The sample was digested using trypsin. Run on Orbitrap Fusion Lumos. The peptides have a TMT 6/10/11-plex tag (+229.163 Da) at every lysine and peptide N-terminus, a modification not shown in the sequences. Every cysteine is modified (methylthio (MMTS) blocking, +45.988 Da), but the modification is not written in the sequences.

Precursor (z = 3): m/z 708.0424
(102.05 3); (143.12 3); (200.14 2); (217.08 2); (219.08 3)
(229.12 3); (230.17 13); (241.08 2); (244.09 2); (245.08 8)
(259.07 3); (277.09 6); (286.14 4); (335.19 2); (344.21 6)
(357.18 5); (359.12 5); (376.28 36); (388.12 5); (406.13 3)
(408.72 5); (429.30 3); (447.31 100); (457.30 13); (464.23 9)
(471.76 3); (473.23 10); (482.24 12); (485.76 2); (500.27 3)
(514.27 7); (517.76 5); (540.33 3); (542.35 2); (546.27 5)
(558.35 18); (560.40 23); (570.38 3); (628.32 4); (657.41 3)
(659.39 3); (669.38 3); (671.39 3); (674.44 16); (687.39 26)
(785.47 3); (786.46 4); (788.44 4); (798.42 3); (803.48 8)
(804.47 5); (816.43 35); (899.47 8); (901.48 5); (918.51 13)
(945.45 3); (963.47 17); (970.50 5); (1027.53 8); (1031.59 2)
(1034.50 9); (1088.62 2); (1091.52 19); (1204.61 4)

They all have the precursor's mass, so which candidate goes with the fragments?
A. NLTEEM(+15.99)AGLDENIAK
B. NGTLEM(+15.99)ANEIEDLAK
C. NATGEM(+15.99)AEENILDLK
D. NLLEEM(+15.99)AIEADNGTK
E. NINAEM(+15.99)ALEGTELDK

NLTEEM(+15.99)AGLDENIAK, labeled A. Matching b and y ions: 17 for A, 5 for B, 2 for C, 4 for D and 3 for E.

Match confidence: near certain
Peaks accounted for: 102.05 is imm(E), 217.08 is internal DE-CO, 219.08 is internal M(+15.99)A, 229.12 is internal LD, 230.17 is tag ion, 244.09 is internal EN, 245.08 is internal DE, 259.07 is internal EM(+15.99)-H2O, 277.09 is internal EM(+15.99), 286.14 is internal GLD, 344.21 is b1, 357.18 is internal ENI, 359.12 is internal DEN, 376.28 is y1, 388.12 is internal EEM(+15.99)-H2O, 406.13 is internal EEM(+15.99), 429.30 is a2, 447.31 is y2, 457.30 is b2, 540.33 is b3-H2O, 558.35 is b3, 560.40 is y3, 657.41 is y4-NH3, 659.39 is a4, 669.38 is b4-H2O, 674.44 is y4, 687.39 is b4, 785.47 is y5-H2O, 786.46 is y5-NH3, 788.44 is a5, 798.42 is b5-H2O, 803.48 is y5, 816.43 is b5, 899.47 is b6-CH4SO, 901.48 is y6-NH3, 918.51 is y6, 945.45 is b6-H2O, 963.47 is b6, 970.50 is b7-CH4SO, 1027.53 is b8-CH4SO, 1031.59 is y7, 1034.50 is b7, 1088.62 is y8, 1091.52 is b8, 1204.61 is b9